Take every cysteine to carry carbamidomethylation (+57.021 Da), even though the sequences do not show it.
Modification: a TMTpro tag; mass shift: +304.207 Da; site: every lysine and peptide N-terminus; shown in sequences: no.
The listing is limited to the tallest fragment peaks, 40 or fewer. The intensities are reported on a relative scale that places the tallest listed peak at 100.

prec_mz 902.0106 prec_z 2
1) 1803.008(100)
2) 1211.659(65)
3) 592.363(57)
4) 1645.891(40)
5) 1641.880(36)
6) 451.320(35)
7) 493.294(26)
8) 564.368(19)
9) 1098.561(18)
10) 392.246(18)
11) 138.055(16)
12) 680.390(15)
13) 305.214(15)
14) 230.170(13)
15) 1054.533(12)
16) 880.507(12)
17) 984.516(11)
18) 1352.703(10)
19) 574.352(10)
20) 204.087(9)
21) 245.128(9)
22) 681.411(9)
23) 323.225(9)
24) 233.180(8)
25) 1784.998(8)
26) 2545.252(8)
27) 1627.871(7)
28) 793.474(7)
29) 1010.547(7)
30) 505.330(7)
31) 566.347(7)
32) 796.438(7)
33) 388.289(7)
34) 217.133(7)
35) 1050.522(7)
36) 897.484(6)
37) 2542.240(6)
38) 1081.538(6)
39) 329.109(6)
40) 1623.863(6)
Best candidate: STVPSFSINDK
Reliability: near certain, 99%
Modified residues: only the fixed ones | Monoisotopic mass: 1802.0071 Da | Precursor error: -0.3 ppm | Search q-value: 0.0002 | Precursor neutral mass: 1802.007 Da
Peak identities:
1) 1803.008(100) parent
2) 1211.659(65) y8
3) 592.363(57) b3
4) 1645.891(40) n/a
5) 1641.880(36) n/a
6) 451.320(35) y1
7) 493.294(26) b2
8) 564.368(19) a3
9) 1098.561(18) n/a
10) 392.246(18) b1
11) 138.055(16) n/a
12) 680.390(15) y3
13) 305.214(15) cleaved tag
14) 230.170(13) n/a
15) 1054.533(12) n/a
16) 880.507(12) y5
17) 984.516(11) n/a
18) 1352.703(10) b10
19) 574.352(10) b3-H2O
20) 204.087(9) n/a
21) 245.128(9) n/a
22) 681.411(9) n/a
23) 323.225(9) n/a
24) 233.180(8) n/a
25) 1784.998(8) n/a
26) 2545.252(8) n/a
27) 1627.871(7) n/a
28) 793.474(7) y4
29) 1010.547(7) b7
30) 505.330(7) n/a
31) 566.347(7) y2
32) 796.438(7) n/a
33) 388.289(7) n/a
34) 217.133(7) n/a
35) 1050.522(7) n/a
36) 897.484(6) n/a
37) 2542.240(6) n/a
38) 1081.538(6) n/a
39) 329.109(6) n/a
40) 1623.863(6) n/a

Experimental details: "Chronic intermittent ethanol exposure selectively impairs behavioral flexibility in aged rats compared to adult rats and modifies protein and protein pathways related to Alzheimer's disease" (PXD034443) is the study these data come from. organism=Rattus norvegicus. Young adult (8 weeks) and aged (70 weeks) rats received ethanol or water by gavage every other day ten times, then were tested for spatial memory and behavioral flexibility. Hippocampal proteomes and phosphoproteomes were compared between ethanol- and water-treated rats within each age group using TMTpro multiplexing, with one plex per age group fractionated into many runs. Recorded for this sample: material: hippocampus; time: aged (70 weeks old at start); tmt mix: ethanol gavage and water gavage rats; fraction: 8. Digested with trypsin. Spectra from Q Exactive HF.